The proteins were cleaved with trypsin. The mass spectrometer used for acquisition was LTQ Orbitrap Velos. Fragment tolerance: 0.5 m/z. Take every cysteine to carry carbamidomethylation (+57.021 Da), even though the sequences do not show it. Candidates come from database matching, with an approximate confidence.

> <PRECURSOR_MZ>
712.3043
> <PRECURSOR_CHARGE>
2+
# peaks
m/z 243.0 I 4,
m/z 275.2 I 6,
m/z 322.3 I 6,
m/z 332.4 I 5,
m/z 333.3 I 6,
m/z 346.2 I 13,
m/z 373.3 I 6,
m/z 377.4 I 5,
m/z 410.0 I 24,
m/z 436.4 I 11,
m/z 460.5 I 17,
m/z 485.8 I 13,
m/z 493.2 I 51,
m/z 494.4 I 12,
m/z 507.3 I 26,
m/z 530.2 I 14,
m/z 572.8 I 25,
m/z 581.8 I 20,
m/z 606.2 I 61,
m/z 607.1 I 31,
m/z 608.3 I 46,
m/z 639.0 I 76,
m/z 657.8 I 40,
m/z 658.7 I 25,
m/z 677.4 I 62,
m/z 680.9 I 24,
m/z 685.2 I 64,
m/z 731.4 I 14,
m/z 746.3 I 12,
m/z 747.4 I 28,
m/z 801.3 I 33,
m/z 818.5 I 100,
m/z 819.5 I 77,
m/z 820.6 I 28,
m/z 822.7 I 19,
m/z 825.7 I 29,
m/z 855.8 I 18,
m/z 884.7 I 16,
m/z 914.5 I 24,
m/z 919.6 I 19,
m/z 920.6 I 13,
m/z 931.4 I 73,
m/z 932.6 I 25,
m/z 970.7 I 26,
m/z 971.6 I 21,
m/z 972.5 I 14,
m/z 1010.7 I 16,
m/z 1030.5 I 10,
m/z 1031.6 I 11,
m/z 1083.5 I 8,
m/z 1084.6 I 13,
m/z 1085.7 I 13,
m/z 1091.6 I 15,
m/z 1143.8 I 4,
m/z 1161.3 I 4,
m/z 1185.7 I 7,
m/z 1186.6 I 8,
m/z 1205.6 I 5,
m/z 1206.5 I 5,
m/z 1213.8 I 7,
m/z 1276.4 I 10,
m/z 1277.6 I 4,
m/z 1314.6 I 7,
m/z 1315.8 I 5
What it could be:
* MLDNCLALCNAE [99%]
Elemental formula: C56H94N16O21S3 | Theoretical neutral mass: 1422.5942 Da | Explained intensity: 34% | Cleavages seen: 6 of 11 | Precursor neutral mass: 1422.594 Da | Residues whose order the peaks leave open: M1-L6
Fragment annotation:
  333.3 y3
  493.2 y4
  606.2 y5
  677.4 y6
  747.4 b6
  818.5 b7
  931.4 b8
  1091.6 b9
  1205.6 b10
  1276.4 b11
  1161.3 y10-H2O
  914.5 b8-NH3
  607.1 y5 M+1
  932.6 b8 M+1